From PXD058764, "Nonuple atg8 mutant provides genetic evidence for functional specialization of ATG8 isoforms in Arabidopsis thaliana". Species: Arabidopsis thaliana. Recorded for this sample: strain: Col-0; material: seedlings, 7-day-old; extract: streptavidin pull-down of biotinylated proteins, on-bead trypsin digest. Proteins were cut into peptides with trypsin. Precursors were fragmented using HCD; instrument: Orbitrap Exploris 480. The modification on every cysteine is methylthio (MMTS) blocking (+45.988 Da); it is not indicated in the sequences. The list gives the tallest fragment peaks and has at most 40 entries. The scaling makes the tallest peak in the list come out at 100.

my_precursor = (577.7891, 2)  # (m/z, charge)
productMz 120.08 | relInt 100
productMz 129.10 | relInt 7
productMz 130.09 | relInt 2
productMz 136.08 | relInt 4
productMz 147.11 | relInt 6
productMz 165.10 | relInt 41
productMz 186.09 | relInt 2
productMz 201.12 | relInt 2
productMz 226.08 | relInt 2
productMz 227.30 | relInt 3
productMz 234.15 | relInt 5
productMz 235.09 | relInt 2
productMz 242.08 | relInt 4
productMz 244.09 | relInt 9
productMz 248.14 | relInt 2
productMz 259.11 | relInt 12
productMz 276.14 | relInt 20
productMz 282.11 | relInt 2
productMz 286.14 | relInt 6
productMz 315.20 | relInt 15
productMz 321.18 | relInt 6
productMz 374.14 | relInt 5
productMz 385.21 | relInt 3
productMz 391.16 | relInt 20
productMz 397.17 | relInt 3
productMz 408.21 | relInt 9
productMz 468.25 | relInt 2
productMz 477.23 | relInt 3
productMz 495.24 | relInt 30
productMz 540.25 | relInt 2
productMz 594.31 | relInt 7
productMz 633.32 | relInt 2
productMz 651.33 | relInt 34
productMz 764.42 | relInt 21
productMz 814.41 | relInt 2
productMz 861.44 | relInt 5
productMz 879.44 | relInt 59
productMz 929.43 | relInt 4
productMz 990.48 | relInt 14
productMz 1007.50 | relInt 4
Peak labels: y1 +K at 147.11, y2 +S at 234.15, y3 +S at 321.18, y4 +S at 408.21, y5 +S at 495.24, y6 +V at 594.31, y7 +G at 651.33, y8 +L at 764.42, y9 +D at 879.44, y10 +Q at 1007.50, b2 +FQ at 276.14, b3 +D at 391.16, y1-H2O at 129.10, y1-NH3 at 130.09, y5-H2O at 477.23, y7-H2O at 633.32, y9-H2O at 861.44, y10-NH3 at 990.48, b2-NH3 at 259.11, b3-NH3 at 374.14, a2 at 248.14, int(QD) at 244.09, int(DLG) at 286.14, int(DLGV) at 385.21, immonium F at 120.08
Proposed sequence: FQDLGVSSSSK - 0.99
Modifications: none | Molecular formula: C49H79N13O19 | Calculated mass: 1153.5615 Da | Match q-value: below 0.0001 | Observed mass: 1153.564 Da | Order not shown by the fragments: none